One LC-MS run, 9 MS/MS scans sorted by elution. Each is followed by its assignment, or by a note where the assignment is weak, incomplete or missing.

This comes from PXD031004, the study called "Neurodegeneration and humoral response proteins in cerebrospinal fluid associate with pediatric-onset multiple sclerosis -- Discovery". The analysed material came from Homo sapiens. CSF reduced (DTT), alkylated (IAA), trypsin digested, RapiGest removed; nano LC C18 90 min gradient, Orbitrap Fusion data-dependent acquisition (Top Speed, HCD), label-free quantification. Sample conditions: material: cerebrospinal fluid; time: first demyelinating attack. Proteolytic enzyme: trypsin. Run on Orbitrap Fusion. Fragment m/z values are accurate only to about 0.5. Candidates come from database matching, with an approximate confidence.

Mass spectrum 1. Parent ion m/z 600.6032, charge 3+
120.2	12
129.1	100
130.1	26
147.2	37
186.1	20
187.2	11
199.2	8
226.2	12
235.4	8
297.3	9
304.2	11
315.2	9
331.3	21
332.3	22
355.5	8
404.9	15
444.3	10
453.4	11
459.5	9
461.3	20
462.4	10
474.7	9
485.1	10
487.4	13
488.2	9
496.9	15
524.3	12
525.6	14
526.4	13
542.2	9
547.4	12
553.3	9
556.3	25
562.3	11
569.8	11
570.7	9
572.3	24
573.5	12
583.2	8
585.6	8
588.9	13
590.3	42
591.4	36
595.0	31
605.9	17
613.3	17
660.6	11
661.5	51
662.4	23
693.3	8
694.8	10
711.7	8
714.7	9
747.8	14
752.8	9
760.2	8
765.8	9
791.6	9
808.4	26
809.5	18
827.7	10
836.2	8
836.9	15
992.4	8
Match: ELSMENQC[Carbamidomethyl]SLDMKSK
Confidence: 90%
Monoisotopic mass: 1798.7900 Da; Error: -1.2 ppm; Intensity explained: 40%; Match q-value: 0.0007; Source protein: Roquin-1 (RC3H1, Q5TC82); Residues: 1042-1056; Organism: Homo sapiens; Stretches of unproven order: L2-M4, N6-C8, S9-S14
Assigned peaks:
120.2	12	?
129.1	100	y1-H2O
130.1	26	?
147.2	37	y1
186.1	20	?
187.2	11	?
199.2	8	?
226.2	12	?
235.4	8	?
297.3	9	?
304.2	11	?
315.2	9	?
331.3	21	?
332.3	22	?
355.5	8	?
404.9	15	y7++
444.3	10	?
453.4	11	?
459.5	9	?
461.3	20	b4
462.4	10	?
474.7	9	?
485.1	10	y8++ or y12-H2O+++
487.4	13	?
488.2	9	?
496.9	15	b8++
524.3	12	?
525.6	14	?
526.4	13	?
542.2	9	?
547.4	12	?
553.3	9	?
556.3	25	?
562.3	11	?
569.8	11	?
570.7	9	?
572.3	24	b5-H2O
573.5	12	?
583.2	8	?
585.6	8	?
588.9	13	?
590.3	42	b5
591.4	36	?
595.0	31	parent-H2O+++
605.9	17	y10++
613.3	17	?
660.6	11	?
661.5	51	y11-H2O++
662.4	23	?
693.3	8	?
694.8	10	?
711.7	8	b12-NH3++
714.7	9	?
747.8	14	?
752.8	9	?
760.2	8	?
765.8	9	?
791.6	9	?
808.4	26	y7
809.5	18	?
827.7	10	?
836.2	8	y14++
836.9	15	?
992.4	8	b8

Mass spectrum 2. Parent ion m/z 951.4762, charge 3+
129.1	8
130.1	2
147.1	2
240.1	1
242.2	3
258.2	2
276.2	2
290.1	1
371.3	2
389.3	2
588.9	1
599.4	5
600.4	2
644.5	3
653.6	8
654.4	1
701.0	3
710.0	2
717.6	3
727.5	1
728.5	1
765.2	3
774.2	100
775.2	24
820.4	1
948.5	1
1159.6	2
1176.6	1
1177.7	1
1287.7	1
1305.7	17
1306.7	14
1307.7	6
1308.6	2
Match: EKLTLM[Oxidation]FEIQGLKEQC[Carbamidomethyl]ENLQQEK
Confidence: 90%
Monoisotopic mass: 2851.4096 Da; Error: -1.0 ppm; Intensity explained: 58%; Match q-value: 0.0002; Source protein: GRIP and coiled-coil domain-containing protein 2 (GCC2, Q8IWJ2); Residues: 451-473; Organism: Homo sapiens; Stretches of unproven order: E1-L3, T4-G11, E14-Q21
Assigned peaks:
129.1	8	y1-H2O
130.1	2	?
147.1	2	y1
240.1	1	?
242.2	3	?
258.2	2	?
276.2	2	y2
290.1	1	?
371.3	2	b3
389.3	2	?
588.9	1	?
599.4	5	?
600.4	2	?
644.5	3	?
653.6	8	?
654.4	1	?
701.0	3	?
710.0	2	?
717.6	3	y11++
727.5	1	?
728.5	1	?
765.2	3	?
774.2	100	y12++
775.2	24	?
820.4	1	?
948.5	1	?
1159.6	2	?
1176.6	1	?
1177.7	1	?
1287.7	1	?
1305.7	17	y10
1306.7	14	?
1307.7	6	?
1308.6	2	?

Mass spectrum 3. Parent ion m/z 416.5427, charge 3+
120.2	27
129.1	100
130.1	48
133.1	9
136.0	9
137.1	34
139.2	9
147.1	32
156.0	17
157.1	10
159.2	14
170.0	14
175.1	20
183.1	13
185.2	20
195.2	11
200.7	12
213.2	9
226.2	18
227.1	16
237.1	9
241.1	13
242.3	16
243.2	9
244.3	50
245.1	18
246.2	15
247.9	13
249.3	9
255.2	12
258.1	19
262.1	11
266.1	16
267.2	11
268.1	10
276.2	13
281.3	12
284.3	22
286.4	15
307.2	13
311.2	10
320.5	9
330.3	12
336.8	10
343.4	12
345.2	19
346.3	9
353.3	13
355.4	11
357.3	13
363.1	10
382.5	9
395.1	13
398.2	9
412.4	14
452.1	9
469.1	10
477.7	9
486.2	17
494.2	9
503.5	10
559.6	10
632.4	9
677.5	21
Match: none found

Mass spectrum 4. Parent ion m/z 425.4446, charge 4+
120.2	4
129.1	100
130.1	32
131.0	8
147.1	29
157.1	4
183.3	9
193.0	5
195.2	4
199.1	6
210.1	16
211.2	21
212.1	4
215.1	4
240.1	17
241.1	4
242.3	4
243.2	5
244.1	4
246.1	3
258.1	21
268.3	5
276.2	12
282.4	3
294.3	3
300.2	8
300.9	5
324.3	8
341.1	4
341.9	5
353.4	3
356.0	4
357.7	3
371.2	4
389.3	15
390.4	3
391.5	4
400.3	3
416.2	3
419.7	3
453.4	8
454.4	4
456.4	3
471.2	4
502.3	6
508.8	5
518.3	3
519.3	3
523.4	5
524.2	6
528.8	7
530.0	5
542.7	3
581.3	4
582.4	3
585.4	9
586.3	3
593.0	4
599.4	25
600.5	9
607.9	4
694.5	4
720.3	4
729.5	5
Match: EMQDVQGALQC[Carbamidomethyl]YTR
Confidence: 90%
Monoisotopic mass: 1697.7501 Da; Error: -0.5 ppm; Intensity explained: 17%; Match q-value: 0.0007; Source protein: UDP-N-acetylglucosamine--peptide N-acetylglucosaminyltransferase 110 kDa subunit (OGT, O15294); Residues: 407-420; Organism: Homo sapiens; Stretches of unproven order: E1-Q3, D4-Q10, C11-Y12, T13-R14
Assigned peaks:
120.2	4	?
129.1	100	?
130.1	32	?
131.0	8	?
147.1	29	?
157.1	4	?
183.3	9	?
193.0	5	?
195.2	4	?
199.1	6	?
210.1	16	?
211.2	21	?
212.1	4	?
215.1	4	?
240.1	17	?
241.1	4	?
242.3	4	?
243.2	5	?
244.1	4	?
246.1	3	?
258.1	21	y2-H2O
268.3	5	?
276.2	12	y2
282.4	3	?
294.3	3	?
300.2	8	?
300.9	5	?
324.3	8	?
341.1	4	?
341.9	5	?
353.4	3	?
356.0	4	?
357.7	3	?
371.2	4	?
389.3	15	b3
390.4	3	b3 iso1
391.5	4	?
400.3	3	?
416.2	3	?
419.7	3	?
453.4	8	?
454.4	4	?
456.4	3	?
471.2	4	?
502.3	6	?
508.8	5	?
518.3	3	?
519.3	3	?
523.4	5	?
524.2	6	?
528.8	7	?
530.0	5	?
542.7	3	?
581.3	4	?
582.4	3	?
585.4	9	b5-H2O
586.3	3	?
593.0	4	?
599.4	25	y4
600.5	9	y4 iso1
607.9	4	?
694.5	4	?
720.3	4	?
729.5	5	?

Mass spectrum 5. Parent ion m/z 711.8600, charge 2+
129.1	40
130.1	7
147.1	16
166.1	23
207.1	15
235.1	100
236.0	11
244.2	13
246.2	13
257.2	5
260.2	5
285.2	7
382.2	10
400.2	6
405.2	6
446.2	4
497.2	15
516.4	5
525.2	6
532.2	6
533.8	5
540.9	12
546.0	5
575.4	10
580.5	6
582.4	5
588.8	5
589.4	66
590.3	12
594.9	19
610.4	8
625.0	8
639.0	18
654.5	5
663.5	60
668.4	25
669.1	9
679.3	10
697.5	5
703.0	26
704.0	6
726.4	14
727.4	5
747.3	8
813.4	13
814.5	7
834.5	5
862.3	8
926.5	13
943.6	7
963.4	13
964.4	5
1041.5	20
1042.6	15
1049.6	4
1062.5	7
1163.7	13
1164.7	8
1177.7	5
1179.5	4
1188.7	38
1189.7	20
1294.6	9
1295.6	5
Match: QMEISDAMRTLK
Confidence: 45%
Assigned peaks:
129.1	40	y1-H2O
130.1	7	?
147.1	16	y1
166.1	23	?
207.1	15	?
235.1	100	?
236.0	11	?
244.2	13	?
246.2	13	?
257.2	5	?
260.2	5	?
285.2	7	?
382.2	10	?
400.2	6	?
405.2	6	?
446.2	4	?
497.2	15	?
516.4	5	?
525.2	6	?
532.2	6	?
533.8	5	?
540.9	12	?
546.0	5	?
575.4	10	?
580.5	6	?
582.4	5	?
588.8	5	?
589.4	66	b5
590.3	12	b5 iso1
594.9	19	?
610.4	8	?
625.0	8	?
639.0	18	b11++ or y11-H2O++
654.5	5	?
663.5	60	?
668.4	25	?
669.1	9	?
679.3	10	?
697.5	5	?
703.0	26	parent-H2O++
704.0	6	?
726.4	14	?
727.4	5	?
747.3	8	a7
813.4	13	?
814.5	7	?
834.5	5	y7
862.3	8	?
926.5	13	?
943.6	7	?
963.4	13	?
964.4	5	?
1041.5	20	?
1042.6	15	?
1049.6	4	?
1062.5	7	b9
1163.7	13	y10 or b10
1164.7	8	?
1177.7	5	?
1179.5	4	?
1188.7	38	?
1189.7	20	?
1294.6	9	y11
1295.6	5	y11 iso1

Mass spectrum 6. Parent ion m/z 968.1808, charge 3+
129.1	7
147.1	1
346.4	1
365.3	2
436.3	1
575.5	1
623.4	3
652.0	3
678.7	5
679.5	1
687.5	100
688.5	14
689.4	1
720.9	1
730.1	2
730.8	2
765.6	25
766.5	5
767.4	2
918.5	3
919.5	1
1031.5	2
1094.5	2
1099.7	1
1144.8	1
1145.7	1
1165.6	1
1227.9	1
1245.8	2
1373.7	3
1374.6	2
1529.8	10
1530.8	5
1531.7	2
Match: KNAC[Carbamidomethyl]VSLVFSFLYKVVQVFSEYFK
Confidence: 90%
Monoisotopic mass: 2901.5139 Da; Error: +2.3 ppm; Intensity explained: 73%; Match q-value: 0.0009; Source protein: AP-1 complex subunit mu-1 (AP1M1, Q9BXS5); Residues: 73-96; Organism: Homo sapiens; Stretches of unproven order: K1-Y13, V15-K24
Assigned peaks:
129.1	7	y1-H2O
147.1	1	?
346.4	1	?
365.3	2	?
436.3	1	?
575.5	1	?
623.4	3	y10++
652.0	3	?
678.7	5	?
679.5	1	?
687.5	100	y11++
688.5	14	?
689.4	1	?
720.9	1	?
730.1	2	?
730.8	2	?
765.6	25	b13++
766.5	5	?
767.4	2	?
918.5	3	?
919.5	1	?
1031.5	2	?
1094.5	2	?
1099.7	1	?
1144.8	1	?
1145.7	1	?
1165.6	1	?
1227.9	1	?
1245.8	2	y10
1373.7	3	y11
1374.6	2	y11 iso1
1529.8	10	b13
1530.8	5	b13 iso1
1531.7	2	?

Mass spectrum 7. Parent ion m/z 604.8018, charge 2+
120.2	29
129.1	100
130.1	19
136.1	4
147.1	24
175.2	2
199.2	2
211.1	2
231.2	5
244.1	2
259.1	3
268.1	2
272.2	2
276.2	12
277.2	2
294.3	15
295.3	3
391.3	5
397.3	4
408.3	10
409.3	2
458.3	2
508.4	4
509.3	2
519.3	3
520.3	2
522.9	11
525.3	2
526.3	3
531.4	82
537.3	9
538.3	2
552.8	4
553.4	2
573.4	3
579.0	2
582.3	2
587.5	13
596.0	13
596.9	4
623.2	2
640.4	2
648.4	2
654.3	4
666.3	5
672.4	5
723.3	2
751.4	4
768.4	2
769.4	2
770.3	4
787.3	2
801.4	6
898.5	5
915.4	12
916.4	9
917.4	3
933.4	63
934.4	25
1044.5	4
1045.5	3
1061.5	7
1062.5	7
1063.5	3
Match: not identified

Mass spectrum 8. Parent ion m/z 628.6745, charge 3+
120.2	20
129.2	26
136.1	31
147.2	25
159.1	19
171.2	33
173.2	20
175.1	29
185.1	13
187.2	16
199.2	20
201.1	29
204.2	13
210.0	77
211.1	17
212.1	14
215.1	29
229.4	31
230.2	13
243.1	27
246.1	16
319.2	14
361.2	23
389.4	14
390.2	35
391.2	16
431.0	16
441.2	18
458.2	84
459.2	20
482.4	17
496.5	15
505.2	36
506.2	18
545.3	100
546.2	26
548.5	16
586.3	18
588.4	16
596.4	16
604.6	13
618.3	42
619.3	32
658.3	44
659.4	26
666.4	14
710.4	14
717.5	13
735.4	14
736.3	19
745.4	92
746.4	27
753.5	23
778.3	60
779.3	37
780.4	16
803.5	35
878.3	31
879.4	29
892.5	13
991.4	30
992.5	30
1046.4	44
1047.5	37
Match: TKLFWLMALADSKTMK
Confidence: 75%
Close rivals: LDFETQSLYKLNITAK (10%)
Assigned peaks (best match):
120.2	20	imm. F
129.2	26	y1-H2O
136.1	31	?
147.2	25	y1
159.1	19	imm. W
171.2	33	?
173.2	20	?
175.1	29	?
185.1	13	?
187.2	16	?
199.2	20	?
201.1	29	?
204.2	13	?
210.0	77	?
211.1	17	?
212.1	14	?
215.1	29	?
229.4	31	?
230.2	13	?
243.1	27	?
246.1	16	?
319.2	14	?
361.2	23	y3-H2O
389.4	14	?
390.2	35	?
391.2	16	?
431.0	16	?
441.2	18	?
458.2	84	?
459.2	20	?
482.4	17	?
496.5	15	b8++
505.2	36	?
506.2	18	?
545.3	100	?
546.2	26	?
548.5	16	y10++
586.3	18	?
588.4	16	b10++
596.4	16	?
604.6	13	?
618.3	42	?
619.3	32	?
658.3	44	b5-H2O
659.4	26	?
666.4	14	?
710.4	14	?
717.5	13	?
735.4	14	?
736.3	19	?
745.4	92	?
746.4	27	?
753.5	23	b13++
778.3	60	?
779.3	37	?
780.4	16	?
803.5	35	?
878.3	31	?
879.4	29	?
892.5	13	?
991.4	30	b8
992.5	30	?
1046.4	44	?
1047.5	37	?

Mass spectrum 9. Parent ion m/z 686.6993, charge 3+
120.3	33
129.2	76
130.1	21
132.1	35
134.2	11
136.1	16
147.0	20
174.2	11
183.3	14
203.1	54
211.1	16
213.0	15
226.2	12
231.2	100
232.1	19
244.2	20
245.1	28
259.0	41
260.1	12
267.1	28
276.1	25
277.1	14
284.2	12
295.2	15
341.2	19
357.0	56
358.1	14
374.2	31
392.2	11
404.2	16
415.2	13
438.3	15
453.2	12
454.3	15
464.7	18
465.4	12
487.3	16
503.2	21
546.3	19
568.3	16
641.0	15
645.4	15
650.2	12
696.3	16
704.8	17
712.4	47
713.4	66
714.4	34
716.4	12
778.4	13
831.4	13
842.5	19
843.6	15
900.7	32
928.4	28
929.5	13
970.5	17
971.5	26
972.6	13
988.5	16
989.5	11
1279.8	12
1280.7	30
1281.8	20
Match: EDELVRTQASLEAIRAEK
Confidence: 98%
Monoisotopic mass: 2057.0753 Da; Error: +0.4 ppm; Intensity explained: 20%; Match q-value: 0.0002; Source protein: Harmonin-binding protein USHBP1 (USHBP1, Q8N6Y0); Residues: 191-208; Organism: Homo sapiens; Stretches of unproven order: E1-D2, V5-Q8, A9-I14
Assigned peaks:
120.3	33	?
129.2	76	y1-H2O
130.1	21	?
132.1	35	?
134.2	11	?
136.1	16	?
147.0	20	y1
174.2	11	y3++
183.3	14	?
203.1	54	?
211.1	16	?
213.0	15	?
226.2	12	?
231.2	100	?
232.1	19	?
244.2	20	?
245.1	28	b2
259.0	41	?
260.1	12	?
267.1	28	?
276.1	25	y2
277.1	14	?
284.2	12	?
295.2	15	?
341.2	19	?
357.0	56	?
358.1	14	?
374.2	31	b3
392.2	11	?
404.2	16	?
415.2	13	?
438.3	15	?
453.2	12	?
454.3	15	?
464.7	18	?
465.4	12	?
487.3	16	b4
503.2	21	y4
546.3	19	?
568.3	16	b5-H2O
641.0	15	?
645.4	15	?
650.2	12	?
696.3	16	?
704.8	17	?
712.4	47	?
713.4	66	?
714.4	34	?
716.4	12	?
778.4	13	b14++
831.4	13	?
842.5	19	?
843.6	15	?
900.7	32	?
928.4	28	?
929.5	13	?
970.5	17	?
971.5	26	b8
972.6	13	b8 iso1
988.5	16	?
989.5	11	?
1279.8	12	?
1280.7	30	?
1281.8	20	?